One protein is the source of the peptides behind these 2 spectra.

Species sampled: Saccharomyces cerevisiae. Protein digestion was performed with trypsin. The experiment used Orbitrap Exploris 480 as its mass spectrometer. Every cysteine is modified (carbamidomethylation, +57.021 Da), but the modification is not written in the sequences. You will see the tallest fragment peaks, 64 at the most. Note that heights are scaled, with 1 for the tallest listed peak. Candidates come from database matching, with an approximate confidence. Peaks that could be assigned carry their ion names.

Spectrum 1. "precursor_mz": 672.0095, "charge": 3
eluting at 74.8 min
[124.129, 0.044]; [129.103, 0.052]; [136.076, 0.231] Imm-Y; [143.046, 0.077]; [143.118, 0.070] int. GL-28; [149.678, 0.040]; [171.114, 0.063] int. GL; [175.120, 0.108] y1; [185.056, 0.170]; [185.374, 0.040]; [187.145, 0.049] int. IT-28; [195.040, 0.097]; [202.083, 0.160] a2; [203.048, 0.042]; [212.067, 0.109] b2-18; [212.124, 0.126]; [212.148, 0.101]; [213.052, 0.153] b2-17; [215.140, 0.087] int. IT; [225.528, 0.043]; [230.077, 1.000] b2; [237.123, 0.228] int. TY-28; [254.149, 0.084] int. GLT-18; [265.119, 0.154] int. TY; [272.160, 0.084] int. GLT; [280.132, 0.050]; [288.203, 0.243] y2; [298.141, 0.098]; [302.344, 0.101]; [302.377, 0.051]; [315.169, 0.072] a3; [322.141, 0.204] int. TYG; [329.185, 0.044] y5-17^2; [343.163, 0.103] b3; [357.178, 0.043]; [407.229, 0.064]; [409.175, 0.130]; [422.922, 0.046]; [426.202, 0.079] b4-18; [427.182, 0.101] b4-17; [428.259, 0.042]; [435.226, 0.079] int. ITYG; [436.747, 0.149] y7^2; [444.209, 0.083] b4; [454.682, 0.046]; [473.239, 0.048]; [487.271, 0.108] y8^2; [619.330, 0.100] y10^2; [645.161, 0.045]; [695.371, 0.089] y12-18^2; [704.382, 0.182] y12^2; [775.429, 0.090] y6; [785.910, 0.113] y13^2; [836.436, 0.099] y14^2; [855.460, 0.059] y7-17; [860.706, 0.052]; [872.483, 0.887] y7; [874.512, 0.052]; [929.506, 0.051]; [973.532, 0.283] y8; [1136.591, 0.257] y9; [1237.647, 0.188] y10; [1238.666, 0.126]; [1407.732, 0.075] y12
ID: DNITYGLTYTPTKEEIR - very high

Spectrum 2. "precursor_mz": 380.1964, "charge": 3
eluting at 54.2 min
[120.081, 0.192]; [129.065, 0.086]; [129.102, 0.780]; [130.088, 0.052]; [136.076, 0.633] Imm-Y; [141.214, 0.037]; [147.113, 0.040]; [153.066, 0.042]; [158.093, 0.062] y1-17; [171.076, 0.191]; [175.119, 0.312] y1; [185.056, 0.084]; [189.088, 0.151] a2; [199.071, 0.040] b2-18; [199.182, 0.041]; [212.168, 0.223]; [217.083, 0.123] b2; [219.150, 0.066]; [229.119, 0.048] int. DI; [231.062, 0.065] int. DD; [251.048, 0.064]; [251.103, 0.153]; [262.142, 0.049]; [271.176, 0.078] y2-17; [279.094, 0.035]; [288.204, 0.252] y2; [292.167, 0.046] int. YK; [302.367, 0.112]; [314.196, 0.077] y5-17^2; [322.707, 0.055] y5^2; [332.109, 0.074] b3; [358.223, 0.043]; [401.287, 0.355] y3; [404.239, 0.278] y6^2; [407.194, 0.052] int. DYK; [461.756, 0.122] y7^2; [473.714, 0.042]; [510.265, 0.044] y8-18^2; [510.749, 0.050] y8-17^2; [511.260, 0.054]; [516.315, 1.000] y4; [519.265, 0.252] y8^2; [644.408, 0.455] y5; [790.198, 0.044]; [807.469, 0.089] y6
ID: TDDYKDIIR - very high

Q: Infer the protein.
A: ATP-dependent permease MDL2, mitochondrial (MDL2, P33311).

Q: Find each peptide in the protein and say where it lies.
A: TDDYKDIIR (99-107), DNITYGLTYTPTKEEIR (540-556).

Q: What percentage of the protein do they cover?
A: 26 out of 773 residues (3%).